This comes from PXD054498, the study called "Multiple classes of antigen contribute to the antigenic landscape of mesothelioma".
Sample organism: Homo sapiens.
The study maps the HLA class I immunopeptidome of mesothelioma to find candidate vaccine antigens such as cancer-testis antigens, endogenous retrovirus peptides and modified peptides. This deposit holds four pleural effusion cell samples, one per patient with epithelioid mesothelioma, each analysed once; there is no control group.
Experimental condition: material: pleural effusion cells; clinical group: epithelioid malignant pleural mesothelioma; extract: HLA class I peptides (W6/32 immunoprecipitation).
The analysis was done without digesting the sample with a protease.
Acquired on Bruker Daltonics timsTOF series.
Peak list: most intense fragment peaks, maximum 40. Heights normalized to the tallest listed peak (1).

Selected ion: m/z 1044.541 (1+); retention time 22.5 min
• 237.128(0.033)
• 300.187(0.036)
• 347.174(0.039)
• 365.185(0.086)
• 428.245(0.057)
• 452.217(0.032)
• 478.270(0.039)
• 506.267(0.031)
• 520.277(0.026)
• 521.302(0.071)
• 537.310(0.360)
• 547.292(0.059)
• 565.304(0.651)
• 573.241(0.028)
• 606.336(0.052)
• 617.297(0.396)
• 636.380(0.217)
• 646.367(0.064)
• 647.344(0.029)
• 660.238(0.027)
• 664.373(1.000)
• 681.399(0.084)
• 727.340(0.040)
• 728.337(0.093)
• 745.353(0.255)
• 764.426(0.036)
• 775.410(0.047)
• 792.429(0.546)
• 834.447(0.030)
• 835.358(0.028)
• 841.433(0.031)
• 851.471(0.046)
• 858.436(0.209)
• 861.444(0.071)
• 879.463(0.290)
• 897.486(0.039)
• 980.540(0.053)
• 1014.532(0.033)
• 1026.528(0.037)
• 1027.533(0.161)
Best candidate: SVIQHVQSF (prob. 0.99)
Monoisotopic mass: 1043.5400 Da | Explained intensity: 87% | Cleavages seen: 7 of 8 | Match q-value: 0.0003 | From protein: AT-rich interactive domain-containing protein 5B (ARID5B, Q14865) | Residues: 750-758 | Neutral mass: 1043.534 Da
Fragment ions: HV internal = 237.128; b3 = 300.187; QHV internal = 365.185; b4 = 428.245; HVQS internal = 452.217; VIQH internal = 478.270; a5 = 537.310; b5-H2O = 547.292; b5 = 565.304; y5 = 617.297; a6 = 636.380; b6-H2O = 646.367; b6-NH3 = 647.344; b6 = 664.373; y6-H2O = 727.340; y6-NH3 = 728.337; y6 = 745.353; a7 = 764.426; b7-NH3 = 775.410; b7 = 792.429; a8 = 851.471; y7 = 858.436; b8-H2O = 861.444; b8 = 879.463; p-H2O = 1026.528